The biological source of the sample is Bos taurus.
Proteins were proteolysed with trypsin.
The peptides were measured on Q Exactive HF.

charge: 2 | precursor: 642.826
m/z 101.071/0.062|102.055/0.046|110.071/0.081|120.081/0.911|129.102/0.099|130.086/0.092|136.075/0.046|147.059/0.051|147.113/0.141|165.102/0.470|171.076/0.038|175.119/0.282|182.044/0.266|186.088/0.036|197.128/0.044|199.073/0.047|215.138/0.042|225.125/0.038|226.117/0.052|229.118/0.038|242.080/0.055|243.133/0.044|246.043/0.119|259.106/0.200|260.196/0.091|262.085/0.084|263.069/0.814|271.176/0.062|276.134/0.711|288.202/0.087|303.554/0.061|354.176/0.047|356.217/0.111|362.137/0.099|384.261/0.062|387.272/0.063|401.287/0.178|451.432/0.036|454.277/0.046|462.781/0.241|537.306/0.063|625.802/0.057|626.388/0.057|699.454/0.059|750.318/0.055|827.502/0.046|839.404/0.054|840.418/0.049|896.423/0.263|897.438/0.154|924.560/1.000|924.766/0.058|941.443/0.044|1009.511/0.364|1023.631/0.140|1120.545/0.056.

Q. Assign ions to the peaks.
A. 147.113 = y1 +K, 260.196 = y2 +L, 537.306 = y4 +NY, 839.404 = y6 +C[Propionamide]Q, 896.423 = y7 +G, 1009.511 = y8 +I, 276.134 = b2 +FQ, 129.102 = y1-H2O, 130.086 = y1-NH3, 259.106 = b2-NH3, 101.071 = Imm-Q, 120.081 = Imm-F, 136.075 = Imm-Y

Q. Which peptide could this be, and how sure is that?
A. FQIGC[Propionamide]QNYLK - 99%

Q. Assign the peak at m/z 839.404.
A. m/z 839.404: y6, the last 6 residues (CQNYLK), charge 1+.